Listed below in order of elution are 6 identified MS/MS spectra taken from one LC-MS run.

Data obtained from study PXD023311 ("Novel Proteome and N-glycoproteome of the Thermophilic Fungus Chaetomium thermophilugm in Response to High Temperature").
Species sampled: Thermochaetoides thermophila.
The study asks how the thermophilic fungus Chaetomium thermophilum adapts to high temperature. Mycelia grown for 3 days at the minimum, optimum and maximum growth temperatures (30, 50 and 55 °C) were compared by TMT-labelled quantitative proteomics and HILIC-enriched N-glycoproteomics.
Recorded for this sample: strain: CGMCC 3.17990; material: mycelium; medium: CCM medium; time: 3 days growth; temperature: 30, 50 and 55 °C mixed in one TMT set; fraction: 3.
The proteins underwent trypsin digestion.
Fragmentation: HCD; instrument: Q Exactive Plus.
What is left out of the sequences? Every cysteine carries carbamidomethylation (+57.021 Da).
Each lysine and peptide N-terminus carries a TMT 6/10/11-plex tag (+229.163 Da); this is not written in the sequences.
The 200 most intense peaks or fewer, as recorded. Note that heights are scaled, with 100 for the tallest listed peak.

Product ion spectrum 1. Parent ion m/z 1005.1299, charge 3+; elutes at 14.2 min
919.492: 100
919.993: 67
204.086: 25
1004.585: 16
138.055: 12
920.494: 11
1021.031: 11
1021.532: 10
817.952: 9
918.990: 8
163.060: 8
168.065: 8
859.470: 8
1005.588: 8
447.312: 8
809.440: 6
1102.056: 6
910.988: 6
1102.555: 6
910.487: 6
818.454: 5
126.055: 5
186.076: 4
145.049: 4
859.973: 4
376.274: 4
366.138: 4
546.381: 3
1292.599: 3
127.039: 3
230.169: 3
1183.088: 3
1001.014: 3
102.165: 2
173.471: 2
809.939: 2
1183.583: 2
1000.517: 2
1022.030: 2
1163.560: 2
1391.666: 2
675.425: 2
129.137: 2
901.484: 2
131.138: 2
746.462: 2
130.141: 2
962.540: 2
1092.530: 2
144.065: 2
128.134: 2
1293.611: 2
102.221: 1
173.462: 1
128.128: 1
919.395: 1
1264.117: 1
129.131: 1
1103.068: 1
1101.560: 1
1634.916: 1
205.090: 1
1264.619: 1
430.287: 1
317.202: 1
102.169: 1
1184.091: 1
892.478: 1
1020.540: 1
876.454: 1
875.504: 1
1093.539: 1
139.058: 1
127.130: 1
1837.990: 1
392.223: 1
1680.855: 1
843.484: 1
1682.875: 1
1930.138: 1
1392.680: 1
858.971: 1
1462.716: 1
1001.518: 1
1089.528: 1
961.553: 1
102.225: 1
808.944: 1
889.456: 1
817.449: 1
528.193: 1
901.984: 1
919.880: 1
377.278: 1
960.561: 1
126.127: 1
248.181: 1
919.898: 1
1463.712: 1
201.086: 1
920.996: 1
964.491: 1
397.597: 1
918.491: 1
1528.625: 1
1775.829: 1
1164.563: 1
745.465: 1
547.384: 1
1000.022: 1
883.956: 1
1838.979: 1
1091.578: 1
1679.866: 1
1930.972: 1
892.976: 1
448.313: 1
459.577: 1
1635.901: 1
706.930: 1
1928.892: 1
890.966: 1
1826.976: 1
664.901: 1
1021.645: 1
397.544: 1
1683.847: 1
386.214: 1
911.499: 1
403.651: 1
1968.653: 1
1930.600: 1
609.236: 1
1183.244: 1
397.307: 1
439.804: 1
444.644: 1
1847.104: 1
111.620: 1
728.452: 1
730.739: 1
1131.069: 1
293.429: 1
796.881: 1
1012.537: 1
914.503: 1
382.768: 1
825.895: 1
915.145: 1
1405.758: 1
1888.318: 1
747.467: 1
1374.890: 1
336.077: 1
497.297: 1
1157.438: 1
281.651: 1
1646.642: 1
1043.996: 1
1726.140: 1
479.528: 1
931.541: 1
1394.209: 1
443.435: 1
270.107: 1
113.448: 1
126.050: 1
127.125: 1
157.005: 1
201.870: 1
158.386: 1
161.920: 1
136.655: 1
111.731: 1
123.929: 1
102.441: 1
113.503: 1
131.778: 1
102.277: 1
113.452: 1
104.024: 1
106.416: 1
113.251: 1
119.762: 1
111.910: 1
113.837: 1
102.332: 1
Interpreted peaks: 376.274 y1+, 447.312 y2+, 546.381 y3+, 675.425 y4+, 746.462 y5+, 962.540 y7+, 317.202 b1+, 430.287 b2+, 138.055 HexNAc fragment, 144.065 HexNAc fragment, 168.065 HexNAc-2H2O, 186.076 HexNAc-H2O, 204.086 HexNAc, 366.138 HexHexNAc, 817.952 Y0++, 919.492 Y1++, 1021.031 Y2++, 1102.056 Y3++, 1183.088 Y4++, 1264.117 Y5++, 201.086 internal EA, 230.169 tag ion, 126.127 tag reporter, 127.125 tag reporter, 127.130 tag reporter, 128.128 tag reporter, 128.134 tag reporter, 129.131 tag reporter, 129.137 tag reporter, 130.141 tag reporter, 131.138 tag reporter, 139.058 HexNAc fragment iso1, 205.090 HexNAc iso1, 377.278 y1+ iso1, 448.313 y2+ iso1, 547.384 y3+ iso1, 747.467 y5+ iso1, 818.454 Y0++ iso1, 919.993 Y1++ iso1, 920.494 Y1++ iso2, 920.996 Y1++ iso3, 1021.532 Y2++ iso1, 1022.030 Y2++ iso2, 1102.555 Y3++ iso1, 1183.583 Y4++ iso1, 1184.091 Y4++ iso2, 1264.619 Y5++ iso1
Interpretation: SLN(+1378.48)ESEAEVAK
Reliability: 90%

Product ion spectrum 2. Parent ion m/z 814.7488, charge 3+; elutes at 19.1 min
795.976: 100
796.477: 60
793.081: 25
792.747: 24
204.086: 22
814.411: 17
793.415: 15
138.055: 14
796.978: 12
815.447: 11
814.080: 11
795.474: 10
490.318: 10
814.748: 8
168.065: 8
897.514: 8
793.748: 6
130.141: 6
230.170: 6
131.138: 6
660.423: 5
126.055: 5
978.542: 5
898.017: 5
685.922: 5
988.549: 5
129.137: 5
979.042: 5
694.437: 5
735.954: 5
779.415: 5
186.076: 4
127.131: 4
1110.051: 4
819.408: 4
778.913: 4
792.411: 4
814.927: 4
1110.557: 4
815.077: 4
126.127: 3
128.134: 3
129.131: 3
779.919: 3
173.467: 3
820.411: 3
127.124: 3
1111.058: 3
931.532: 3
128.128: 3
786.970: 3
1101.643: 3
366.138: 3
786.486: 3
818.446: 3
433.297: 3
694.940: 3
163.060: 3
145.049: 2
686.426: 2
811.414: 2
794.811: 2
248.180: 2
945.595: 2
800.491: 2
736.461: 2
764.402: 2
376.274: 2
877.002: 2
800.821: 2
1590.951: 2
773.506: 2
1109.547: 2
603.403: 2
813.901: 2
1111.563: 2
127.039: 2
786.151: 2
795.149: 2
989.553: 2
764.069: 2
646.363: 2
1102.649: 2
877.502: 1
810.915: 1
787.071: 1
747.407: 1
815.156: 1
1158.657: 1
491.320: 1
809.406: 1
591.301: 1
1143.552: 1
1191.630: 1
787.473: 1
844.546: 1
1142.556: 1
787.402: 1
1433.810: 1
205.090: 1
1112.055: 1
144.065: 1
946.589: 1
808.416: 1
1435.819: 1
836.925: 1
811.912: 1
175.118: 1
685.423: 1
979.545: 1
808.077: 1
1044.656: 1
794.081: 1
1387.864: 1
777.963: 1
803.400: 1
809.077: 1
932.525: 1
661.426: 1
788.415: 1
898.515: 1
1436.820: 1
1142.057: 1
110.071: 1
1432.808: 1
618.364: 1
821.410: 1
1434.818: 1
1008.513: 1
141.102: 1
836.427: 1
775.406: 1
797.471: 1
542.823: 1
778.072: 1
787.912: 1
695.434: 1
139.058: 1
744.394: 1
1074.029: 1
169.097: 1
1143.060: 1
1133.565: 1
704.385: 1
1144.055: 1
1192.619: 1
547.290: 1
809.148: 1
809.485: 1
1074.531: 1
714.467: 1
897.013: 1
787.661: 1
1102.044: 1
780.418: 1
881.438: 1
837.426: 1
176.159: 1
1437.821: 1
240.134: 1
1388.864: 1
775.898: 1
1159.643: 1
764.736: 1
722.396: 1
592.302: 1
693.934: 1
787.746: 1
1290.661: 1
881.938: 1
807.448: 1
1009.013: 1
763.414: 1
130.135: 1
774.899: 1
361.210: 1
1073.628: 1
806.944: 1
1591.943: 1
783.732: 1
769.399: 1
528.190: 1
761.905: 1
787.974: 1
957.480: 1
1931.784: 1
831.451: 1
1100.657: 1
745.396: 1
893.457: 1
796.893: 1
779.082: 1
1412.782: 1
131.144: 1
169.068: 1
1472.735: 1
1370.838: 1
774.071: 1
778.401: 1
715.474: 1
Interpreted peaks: 376.274 y1+, 433.297 y2+, 490.318 y3+, 603.403 y4+, 660.423 y5+, 773.506 y6+, 844.546 y7+, 945.595 y8+, 1044.656 y9+, 138.055 HexNAc fragment, 144.065 HexNAc fragment, 168.065 HexNAc-2H2O, 186.076 HexNAc-H2O, 204.086 HexNAc, 366.138 HexHexNAc, 694.437 Y0++, 795.976 Y1++, 897.514 Y2++, 978.542 Y3++, 1387.864 Y0+, 1590.951 Y1+, 814.748 precursor+++, 230.170 tag ion, 126.127 tag reporter, 127.124 tag reporter, 127.131 tag reporter, 128.128 tag reporter, 128.134 tag reporter, 129.131 tag reporter, 129.137 tag reporter, 130.135 tag reporter, 130.141 tag reporter, 131.138 tag reporter, 131.144 tag reporter, 139.058 HexNAc fragment iso1, 169.068 HexNAc-2H2O iso1, 205.090 HexNAc iso1, 491.320 y3+ iso1, 661.426 y5+ iso1, 694.940 Y0++ iso1, 796.477 Y1++ iso1, 796.978 Y1++ iso2, 815.077 precursor+++ iso1, 898.017 Y2++ iso1, 898.515 Y2++ iso2, 979.042 Y3++ iso1, 979.545 Y3++ iso2, 1388.864 Y0+ iso1, 1591.943 Y1+ iso1
Interpretation: N(+1054.37)VTALGIGGK
Reliability: 90%

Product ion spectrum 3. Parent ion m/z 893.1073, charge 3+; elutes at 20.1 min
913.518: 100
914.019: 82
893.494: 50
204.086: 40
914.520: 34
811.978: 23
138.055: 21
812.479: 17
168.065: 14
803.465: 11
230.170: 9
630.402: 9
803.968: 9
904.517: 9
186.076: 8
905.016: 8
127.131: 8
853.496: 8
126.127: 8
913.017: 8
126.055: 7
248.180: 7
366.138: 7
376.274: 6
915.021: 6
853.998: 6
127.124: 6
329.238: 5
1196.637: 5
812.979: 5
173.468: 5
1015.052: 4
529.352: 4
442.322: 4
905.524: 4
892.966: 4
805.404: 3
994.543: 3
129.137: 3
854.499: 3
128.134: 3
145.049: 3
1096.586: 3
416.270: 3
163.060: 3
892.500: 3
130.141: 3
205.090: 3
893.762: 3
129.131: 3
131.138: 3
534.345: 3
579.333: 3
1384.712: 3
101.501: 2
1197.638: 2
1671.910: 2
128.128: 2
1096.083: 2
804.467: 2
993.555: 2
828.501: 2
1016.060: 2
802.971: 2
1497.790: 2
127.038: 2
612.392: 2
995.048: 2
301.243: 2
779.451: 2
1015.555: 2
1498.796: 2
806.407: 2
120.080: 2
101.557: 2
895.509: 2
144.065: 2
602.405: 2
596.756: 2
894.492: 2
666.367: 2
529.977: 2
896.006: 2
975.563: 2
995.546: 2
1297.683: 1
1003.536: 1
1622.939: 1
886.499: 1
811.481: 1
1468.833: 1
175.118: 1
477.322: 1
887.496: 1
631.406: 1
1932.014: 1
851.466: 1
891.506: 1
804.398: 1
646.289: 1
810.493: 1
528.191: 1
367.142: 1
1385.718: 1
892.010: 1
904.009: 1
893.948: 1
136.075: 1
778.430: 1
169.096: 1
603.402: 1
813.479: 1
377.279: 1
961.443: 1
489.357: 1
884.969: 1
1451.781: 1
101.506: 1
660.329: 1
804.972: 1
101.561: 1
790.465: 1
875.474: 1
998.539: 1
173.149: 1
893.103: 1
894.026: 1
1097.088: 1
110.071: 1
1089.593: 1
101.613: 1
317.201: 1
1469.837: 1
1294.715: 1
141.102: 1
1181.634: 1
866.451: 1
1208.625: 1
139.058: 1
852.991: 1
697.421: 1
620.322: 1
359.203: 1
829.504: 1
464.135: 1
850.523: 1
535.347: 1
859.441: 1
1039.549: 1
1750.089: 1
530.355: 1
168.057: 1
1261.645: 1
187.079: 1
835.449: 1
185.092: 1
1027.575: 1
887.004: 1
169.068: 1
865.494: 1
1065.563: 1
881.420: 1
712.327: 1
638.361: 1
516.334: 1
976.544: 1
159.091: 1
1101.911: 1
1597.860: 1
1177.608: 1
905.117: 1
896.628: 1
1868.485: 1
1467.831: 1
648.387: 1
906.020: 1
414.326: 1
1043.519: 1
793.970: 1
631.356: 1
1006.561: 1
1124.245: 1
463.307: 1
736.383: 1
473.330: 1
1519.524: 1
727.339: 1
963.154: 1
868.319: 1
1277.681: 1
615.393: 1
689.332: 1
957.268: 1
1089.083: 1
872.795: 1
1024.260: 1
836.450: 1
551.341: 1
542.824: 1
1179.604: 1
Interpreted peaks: 376.274 y1+, 477.322 y2+, 534.345 y3+, 993.555 y7+, 329.238 b1+, 442.322 b2+, 529.352 b3+, 630.402 b4+, 828.501 b6+, 975.563 b7+, 516.334 y3-H2O+, 778.430 y5-NH3+, 612.392 b4-H2O+, 810.493 b6-H2O+, 301.243 a1+, 602.405 a4+, 138.055 HexNAc fragment, 144.065 HexNAc fragment, 168.065 HexNAc-2H2O, 186.076 HexNAc-H2O, 204.086 HexNAc, 366.138 HexHexNAc, 528.191 Hex2HexNAc, 811.978 Y0++, 913.518 Y1++, 1015.052 Y2++, 1096.083 Y3++, 1622.939 Y0+, 120.080 immonium F, 230.170 tag ion, 126.127 tag reporter, 127.124 tag reporter, 127.131 tag reporter, 128.128 tag reporter, 128.134 tag reporter, 129.131 tag reporter, 129.137 tag reporter, 130.141 tag reporter, 131.138 tag reporter, 139.058 HexNAc fragment iso1, 169.068 HexNAc-2H2O iso1, 187.079 HexNAc-H2O iso1, 205.090 HexNAc iso1, 367.142 HexHexNAc iso1, 377.279 y1+ iso1, 530.355 b3+ iso1, 535.347 y3+ iso1, 631.406 b4+ iso1, 812.479 Y0++ iso1, 812.979 Y0++ iso2, 813.479 Y0++ iso3, 829.504 b6+ iso1, 914.019 Y1++ iso1, 914.520 Y1++ iso2, 915.021 Y1++ iso3, 1015.555 Y2++ iso1, 1016.060 Y2++ iso2, 1096.586 Y3++ iso1, 1097.088 Y3++ iso2
Interpretation: VLSTPTFN(+1054.37)GTK
Reliability: 90%

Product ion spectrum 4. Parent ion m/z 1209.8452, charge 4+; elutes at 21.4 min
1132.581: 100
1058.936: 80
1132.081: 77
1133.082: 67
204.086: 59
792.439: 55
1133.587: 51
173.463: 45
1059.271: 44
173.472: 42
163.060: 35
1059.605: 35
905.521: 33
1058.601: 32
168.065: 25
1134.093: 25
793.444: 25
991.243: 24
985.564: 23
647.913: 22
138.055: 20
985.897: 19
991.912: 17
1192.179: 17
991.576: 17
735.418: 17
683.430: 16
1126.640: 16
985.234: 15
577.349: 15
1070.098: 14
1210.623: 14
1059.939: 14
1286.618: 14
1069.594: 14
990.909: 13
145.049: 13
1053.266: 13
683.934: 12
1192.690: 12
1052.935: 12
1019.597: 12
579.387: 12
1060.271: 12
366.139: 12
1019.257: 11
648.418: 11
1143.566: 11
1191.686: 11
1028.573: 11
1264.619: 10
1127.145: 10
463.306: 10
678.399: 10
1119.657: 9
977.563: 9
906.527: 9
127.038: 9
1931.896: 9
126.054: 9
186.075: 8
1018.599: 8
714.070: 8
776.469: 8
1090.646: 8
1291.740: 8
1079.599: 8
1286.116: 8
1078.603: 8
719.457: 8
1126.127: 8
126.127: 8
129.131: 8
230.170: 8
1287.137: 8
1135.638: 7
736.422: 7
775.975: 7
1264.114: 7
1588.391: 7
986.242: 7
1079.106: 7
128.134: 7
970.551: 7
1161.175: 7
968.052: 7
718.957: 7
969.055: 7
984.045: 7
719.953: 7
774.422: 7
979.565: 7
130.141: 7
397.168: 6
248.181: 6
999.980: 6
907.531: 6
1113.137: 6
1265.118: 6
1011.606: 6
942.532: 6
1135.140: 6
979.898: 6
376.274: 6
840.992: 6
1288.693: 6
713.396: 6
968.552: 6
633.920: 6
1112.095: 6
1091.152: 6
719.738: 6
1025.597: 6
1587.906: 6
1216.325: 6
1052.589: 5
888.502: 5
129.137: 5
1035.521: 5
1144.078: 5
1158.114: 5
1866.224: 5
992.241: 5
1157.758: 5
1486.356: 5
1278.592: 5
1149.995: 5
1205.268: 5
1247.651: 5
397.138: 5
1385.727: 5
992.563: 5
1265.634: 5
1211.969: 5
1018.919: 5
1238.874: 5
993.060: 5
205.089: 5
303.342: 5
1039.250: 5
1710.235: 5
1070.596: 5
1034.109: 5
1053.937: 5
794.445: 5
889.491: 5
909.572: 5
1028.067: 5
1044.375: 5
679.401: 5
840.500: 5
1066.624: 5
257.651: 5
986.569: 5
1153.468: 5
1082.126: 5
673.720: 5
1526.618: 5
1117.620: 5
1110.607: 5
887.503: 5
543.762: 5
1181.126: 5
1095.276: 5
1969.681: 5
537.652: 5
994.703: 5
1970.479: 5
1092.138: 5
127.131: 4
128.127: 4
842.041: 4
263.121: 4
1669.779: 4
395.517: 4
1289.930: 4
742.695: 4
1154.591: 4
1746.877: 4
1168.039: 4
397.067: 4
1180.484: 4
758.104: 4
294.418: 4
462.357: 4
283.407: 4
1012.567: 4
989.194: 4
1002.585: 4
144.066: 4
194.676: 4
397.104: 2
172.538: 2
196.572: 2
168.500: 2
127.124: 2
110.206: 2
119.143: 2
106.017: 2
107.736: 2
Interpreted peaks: 376.274 y1+, 463.306 y2+, 577.349 y3+, 678.399 y4+, 735.418 y5+, 792.439 y6+, 905.521 y7+, 1018.599 y8+, 1119.657 y9+, 1291.740 y11+, 1157.758 b7+, 579.387 b7++, 647.913 b8++, 683.430 b9++, 718.957 b10++, 775.975 b11++, 840.500 b12++, 774.422 y6-H2O+, 888.502 y7-NH3+, 968.052 b15-H2O++, 138.055 HexNAc fragment, 168.065 HexNAc-2H2O, 186.075 HexNAc-H2O, 204.086 HexNAc, 366.139 HexHexNAc, 990.909 Y0+++, 1058.601 Y1+++, 230.170 tag ion, 126.127 tag reporter, 127.124 tag reporter, 127.131 tag reporter, 128.127 tag reporter, 128.134 tag reporter, 129.131 tag reporter, 129.137 tag reporter, 130.141 tag reporter, 205.089 HexNAc iso1, 648.418 b8++ iso1, 679.401 y4+ iso1, 683.934 b9++ iso1, 719.457 b10++ iso1, 719.953 b10++ iso2, 736.422 y5+ iso1, 793.444 y6+ iso1, 794.445 y6+ iso2, 906.527 y7+ iso1, 907.531 y7+ iso2, 968.552 b15-H2O++ iso1, 969.055 b15-H2O++ iso2, 991.243 Y0+++ iso1, 991.576 Y0+++ iso2, 991.912 Y0+++ iso3, 1019.597 y8+ iso1, 1058.936 Y1+++ iso1, 1059.271 Y1+++ iso2, 1059.605 Y1+++ iso3
Interpretation: KLSGVTIHAAN(+1864.63)ETATILGGTNSK picked at isotope +1
Reliability: 90%

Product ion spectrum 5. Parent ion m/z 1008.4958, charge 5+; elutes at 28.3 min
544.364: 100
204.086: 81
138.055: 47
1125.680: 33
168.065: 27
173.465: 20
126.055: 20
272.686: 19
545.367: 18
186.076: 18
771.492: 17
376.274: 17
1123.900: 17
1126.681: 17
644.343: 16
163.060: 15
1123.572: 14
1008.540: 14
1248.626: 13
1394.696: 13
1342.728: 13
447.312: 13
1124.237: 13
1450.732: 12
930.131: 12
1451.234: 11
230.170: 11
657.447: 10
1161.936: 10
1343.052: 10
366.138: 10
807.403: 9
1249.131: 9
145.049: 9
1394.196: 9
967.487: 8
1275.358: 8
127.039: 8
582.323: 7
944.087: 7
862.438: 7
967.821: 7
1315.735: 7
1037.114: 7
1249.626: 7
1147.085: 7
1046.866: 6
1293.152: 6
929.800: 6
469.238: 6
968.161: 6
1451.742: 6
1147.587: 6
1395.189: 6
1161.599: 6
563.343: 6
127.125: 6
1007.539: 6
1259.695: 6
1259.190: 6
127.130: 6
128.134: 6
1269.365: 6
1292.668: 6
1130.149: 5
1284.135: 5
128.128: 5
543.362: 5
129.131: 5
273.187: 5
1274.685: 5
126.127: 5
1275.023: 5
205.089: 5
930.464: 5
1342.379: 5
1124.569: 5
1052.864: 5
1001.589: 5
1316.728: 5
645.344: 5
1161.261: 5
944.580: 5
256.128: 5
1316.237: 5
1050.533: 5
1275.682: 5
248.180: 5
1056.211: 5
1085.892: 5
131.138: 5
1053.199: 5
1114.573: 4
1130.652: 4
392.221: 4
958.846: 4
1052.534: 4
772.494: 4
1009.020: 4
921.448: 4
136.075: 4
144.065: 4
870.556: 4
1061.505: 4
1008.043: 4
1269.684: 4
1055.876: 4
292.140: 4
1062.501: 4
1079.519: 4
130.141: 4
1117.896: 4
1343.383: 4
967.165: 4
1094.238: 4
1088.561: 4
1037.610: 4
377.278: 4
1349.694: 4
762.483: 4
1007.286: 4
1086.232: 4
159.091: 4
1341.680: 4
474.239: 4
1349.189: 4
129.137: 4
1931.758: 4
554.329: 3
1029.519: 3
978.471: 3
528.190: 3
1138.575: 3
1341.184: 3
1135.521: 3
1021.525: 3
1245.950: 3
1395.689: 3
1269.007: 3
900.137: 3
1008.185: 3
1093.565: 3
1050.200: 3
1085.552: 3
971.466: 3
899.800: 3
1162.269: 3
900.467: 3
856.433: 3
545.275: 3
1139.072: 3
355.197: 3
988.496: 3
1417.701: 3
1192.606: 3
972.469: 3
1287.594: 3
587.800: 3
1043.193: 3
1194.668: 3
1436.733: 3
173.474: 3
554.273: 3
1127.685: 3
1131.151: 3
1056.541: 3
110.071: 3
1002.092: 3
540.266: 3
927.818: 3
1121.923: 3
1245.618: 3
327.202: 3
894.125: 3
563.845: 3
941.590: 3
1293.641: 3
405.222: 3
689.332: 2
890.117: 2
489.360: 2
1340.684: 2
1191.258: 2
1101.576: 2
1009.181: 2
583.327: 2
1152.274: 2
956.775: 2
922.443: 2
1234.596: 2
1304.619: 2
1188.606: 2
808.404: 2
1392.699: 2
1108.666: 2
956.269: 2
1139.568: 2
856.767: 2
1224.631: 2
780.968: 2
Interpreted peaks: 376.274 y1+, 447.312 y2+, 544.364 y3+, 272.686 y3++, 657.447 y4+, 771.492 y5+, 870.556 y6+, 1125.680 y9+, 563.343 y9++, 944.087 y14++, 1001.589 y15++, 1037.114 y16++, 1130.149 y17++, 1194.668 y18++, 1259.190 y19++, 1315.735 y20++, 474.239 b2+, 545.275 b3+, 644.343 b4+, 807.403 b5+, 921.448 b6+, 978.471 b7+, 1079.519 b8+, 1192.606 b9+, 1147.085 b16++, 1349.189 b20++, 899.800 b20+++, 1055.876 b25+++, 1093.565 b26+++, 1061.505 b8-H2O+, 1417.701 b11-NH3+, 1138.575 b16-NH3++, 1284.135 b19-NH3++, 138.055 HexNAc fragment, 144.065 HexNAc fragment, 168.065 HexNAc-2H2O, 186.076 HexNAc-H2O, 204.086 HexNAc, 366.138 HexHexNAc, 528.190 Hex2HexNAc, 1274.685 Y0+++, 1342.379 Y1+++, 256.128 internal PSA, 292.140 internal PGH, 327.202 internal VNL, 355.197 internal PSAV, 405.222 internal PGHI, 469.238 internal PSAVN, 582.323 internal PSAVNL, 110.071 immonium H, 136.075 immonium Y, 159.091 immonium W, 230.170 tag ion, 126.127 tag reporter, 127.125 tag reporter, 127.130 tag reporter, 128.128 tag reporter, 128.134 tag reporter, 129.131 tag reporter, 129.137 tag reporter, 130.141 tag reporter, 131.138 tag reporter, 205.089 HexNAc iso1, 273.187 y3++ iso1, 377.278 y1+ iso1, 545.367 y3+ iso1, 563.845 y9++ iso1, 583.327 internal PSAVNL iso1, 645.344 b4+ iso1, 772.494 y5+ iso1, 808.404 b5+ iso1, 900.137 b20+++ iso1, 900.467 b20+++ iso2, 922.443 b6+ iso1, 944.580 y14++ iso1, 1002.092 y15++ iso1, 1037.610 y16++ iso1, 1056.211 b25+++ iso1, 1056.541 b25+++ iso2, 1062.501 b8-H2O+ iso1, 1126.681 y9+ iso1, 1127.685 y9+ iso2, 1130.652 y17++ iso1, 1131.151 y17++ iso2, 1139.072 b16-NH3++ iso1, 1139.568 b16-NH3++ iso2, 1147.587 b16++ iso1, 1259.695 y19++ iso1, 1275.023 Y0+++ iso1, 1275.358 Y0+++ iso2, 1275.682 Y0+++ iso3, 1316.237 y20++ iso1, 1316.728 y20++ iso2, 1349.694 b20++ iso1
Interpretation: DEAVYNGTILEEWADKPGHIPSAVNLPAK plus an N-glycan near 1216 Da; its composition is open
Reliability: 90%

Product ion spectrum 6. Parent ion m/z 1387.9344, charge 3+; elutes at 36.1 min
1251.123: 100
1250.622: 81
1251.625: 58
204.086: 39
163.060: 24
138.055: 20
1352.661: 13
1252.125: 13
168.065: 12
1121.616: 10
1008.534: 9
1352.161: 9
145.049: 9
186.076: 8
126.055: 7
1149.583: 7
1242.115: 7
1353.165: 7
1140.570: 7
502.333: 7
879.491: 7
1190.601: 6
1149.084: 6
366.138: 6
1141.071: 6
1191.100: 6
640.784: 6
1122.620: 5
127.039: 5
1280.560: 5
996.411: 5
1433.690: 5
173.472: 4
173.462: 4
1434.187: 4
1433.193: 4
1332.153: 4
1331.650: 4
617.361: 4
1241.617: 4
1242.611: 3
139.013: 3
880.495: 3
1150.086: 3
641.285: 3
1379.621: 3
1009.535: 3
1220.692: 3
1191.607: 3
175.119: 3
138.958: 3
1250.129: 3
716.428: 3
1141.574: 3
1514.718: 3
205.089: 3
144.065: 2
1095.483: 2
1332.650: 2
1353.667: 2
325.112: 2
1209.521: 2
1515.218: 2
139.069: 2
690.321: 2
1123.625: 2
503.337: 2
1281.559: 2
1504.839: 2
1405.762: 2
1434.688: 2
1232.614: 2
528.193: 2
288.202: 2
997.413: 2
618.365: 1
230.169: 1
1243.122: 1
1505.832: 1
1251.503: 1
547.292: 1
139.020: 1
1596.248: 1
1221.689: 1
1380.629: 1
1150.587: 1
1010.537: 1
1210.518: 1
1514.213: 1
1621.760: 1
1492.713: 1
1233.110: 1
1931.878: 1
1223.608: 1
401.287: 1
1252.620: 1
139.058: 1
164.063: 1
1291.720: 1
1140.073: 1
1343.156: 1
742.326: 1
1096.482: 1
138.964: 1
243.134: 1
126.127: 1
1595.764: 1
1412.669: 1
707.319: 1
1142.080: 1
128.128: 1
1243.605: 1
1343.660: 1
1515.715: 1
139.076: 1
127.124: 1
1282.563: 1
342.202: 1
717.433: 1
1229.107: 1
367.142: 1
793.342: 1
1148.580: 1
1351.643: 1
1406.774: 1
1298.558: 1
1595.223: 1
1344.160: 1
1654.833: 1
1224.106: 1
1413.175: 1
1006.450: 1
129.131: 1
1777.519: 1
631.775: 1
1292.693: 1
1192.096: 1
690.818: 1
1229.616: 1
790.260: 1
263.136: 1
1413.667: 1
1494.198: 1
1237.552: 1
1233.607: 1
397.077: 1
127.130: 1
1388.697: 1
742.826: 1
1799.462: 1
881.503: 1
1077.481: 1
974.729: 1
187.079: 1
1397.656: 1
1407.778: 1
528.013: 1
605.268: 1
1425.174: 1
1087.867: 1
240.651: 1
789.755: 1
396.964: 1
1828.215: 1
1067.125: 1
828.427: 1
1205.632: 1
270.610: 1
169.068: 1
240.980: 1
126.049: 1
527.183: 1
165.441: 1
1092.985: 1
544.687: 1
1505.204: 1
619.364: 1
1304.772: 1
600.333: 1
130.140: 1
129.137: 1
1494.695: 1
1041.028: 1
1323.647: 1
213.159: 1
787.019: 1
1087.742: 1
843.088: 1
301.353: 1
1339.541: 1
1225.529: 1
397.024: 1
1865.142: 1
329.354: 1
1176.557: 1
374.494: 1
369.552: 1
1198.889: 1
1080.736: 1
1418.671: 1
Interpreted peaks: 175.119 y1+, 288.202 y2+, 401.287 y3+, 502.333 y4+, 617.361 y5+, 716.428 y6+, 879.491 y7+, 1008.534 y8+, 1121.616 y9+, 1220.692 y10+, 1291.720 y11+, 1405.762 y12+, 1504.839 y13+, 138.055 HexNAc fragment, 144.065 HexNAc fragment, 168.065 HexNAc-2H2O, 186.076 HexNAc-H2O, 204.086 HexNAc, 366.138 HexHexNAc, 528.193 Hex2HexNAc, 1149.084 Y0++, 1250.622 Y1++, 1352.161 Y2++, 1433.193 Y3++, 1514.213 Y4++, 213.159 internal VI, 243.134 internal IE, 263.136 internal YV, 342.202 internal VIE, 230.169 tag ion, 126.127 tag reporter, 127.124 tag reporter, 127.130 tag reporter, 128.128 tag reporter, 129.131 tag reporter, 129.137 tag reporter, 130.140 tag reporter, 169.068 HexNAc-2H2O iso1, 187.079 HexNAc-H2O iso1, 205.089 HexNAc iso1, 367.142 HexHexNAc iso1, 503.337 y4+ iso1, 618.365 y5+ iso1, 619.364 y5+ iso2, 717.433 y6+ iso1, 880.495 y7+ iso1, 881.503 y7+ iso2, 1009.535 y8+ iso1, 1010.537 y8+ iso2, 1122.620 y9+ iso1, 1123.625 y9+ iso2, 1149.583 Y0++ iso1, 1150.086 Y0++ iso2, 1150.587 Y0++ iso3, 1221.689 y10+ iso1, 1251.123 Y1++ iso1, 1251.625 Y1++ iso2, 1252.125 Y1++ iso3, 1352.661 Y2++ iso1, 1353.165 Y2++ iso2, 1353.667 Y2++ iso3, 1406.774 y12+ iso1, 1407.778 y12+ iso2, 1433.690 Y3++ iso1, 1434.187 Y3++ iso2, 1434.688 Y3++ iso3, 1505.832 y13+ iso1, 1514.718 Y4++ iso1, 1515.218 Y4++ iso2, 1515.715 Y4++ iso3
Interpretation: N(+1864.63)CSSDVNAVIEYVDTILR
Reliability: 90%